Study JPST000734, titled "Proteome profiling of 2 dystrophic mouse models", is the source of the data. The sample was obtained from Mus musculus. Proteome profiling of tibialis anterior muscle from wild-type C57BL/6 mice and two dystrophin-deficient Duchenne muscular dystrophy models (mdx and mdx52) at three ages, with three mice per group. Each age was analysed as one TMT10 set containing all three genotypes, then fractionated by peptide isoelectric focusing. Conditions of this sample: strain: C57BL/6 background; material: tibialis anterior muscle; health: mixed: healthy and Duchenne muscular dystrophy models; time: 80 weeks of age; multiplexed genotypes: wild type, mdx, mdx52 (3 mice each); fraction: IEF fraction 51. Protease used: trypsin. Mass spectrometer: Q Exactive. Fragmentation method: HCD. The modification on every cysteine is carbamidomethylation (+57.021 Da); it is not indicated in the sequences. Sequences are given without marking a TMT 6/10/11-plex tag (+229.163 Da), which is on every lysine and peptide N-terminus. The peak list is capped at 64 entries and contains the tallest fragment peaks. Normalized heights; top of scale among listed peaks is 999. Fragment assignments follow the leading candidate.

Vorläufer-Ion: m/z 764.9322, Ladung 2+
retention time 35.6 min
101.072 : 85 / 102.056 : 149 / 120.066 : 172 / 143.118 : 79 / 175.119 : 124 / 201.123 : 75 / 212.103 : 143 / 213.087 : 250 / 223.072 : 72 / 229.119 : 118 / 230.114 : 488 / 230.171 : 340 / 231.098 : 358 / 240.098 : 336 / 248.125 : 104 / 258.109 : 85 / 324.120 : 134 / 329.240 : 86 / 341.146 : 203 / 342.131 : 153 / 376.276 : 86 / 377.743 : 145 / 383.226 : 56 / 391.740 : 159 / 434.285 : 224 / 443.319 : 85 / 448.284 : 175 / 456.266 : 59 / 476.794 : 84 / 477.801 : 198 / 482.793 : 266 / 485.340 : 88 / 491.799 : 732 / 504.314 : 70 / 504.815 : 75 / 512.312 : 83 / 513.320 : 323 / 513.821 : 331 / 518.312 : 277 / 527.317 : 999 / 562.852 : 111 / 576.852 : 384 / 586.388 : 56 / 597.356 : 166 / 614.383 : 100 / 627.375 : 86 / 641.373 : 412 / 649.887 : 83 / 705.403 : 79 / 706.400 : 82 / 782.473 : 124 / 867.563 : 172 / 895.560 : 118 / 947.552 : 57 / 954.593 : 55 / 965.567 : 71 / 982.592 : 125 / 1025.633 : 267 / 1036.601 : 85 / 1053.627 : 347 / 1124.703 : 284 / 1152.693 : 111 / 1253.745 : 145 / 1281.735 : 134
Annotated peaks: 120.066 = y1+; 248.125 = y2+; 329.240 = b1+; 485.340 = b2+; 614.383 = b3+; 782.473 = b5+; 895.560 = b6+; 448.284 = b6++; 982.592 = b7+; 491.799 = b7++; 1053.627 = b8+; 527.317 = b8++; 1152.693 = b9+; 576.852 = b9++; 1281.735 = b10+; 641.373 = b10++; 705.403 = b11++; 102.056 = y1-H2O+; 230.114 = y2-H2O+; 231.098 = y2-NH3+; 597.356 = b3-NH3+; 965.567 = b7-NH3+; 482.793 = b7-H2O++; 1036.601 = b8-NH3+; 518.312 = b8-H2O++; 586.388 = a3+; 867.563 = a6+; 954.593 = a7+; 1025.633 = a8+; 1124.703 = a9+; 1253.745 = a10+; 201.123 = internal IS; 229.119 = internal VE; 240.098 = internal EQ-H2O; 258.109 = internal EQ; 101.072 = imm(Q); 230.171 = tag ion
Plausible peptides:
- VREPAISAVEQT | 99%
Modified residues: only the fixed ones; Precursor mass error: +2.5 ppm; Share of listed intensity explained: 70%; Bonds covered: 10 of 11; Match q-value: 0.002; Protein match: Titin (Ttn, A2ASS6); Residues: 437-448; Observed mass: 1527.850 Da; Cleavage: one end was not made by the enzyme; Residues the ladder does not order: P4-A5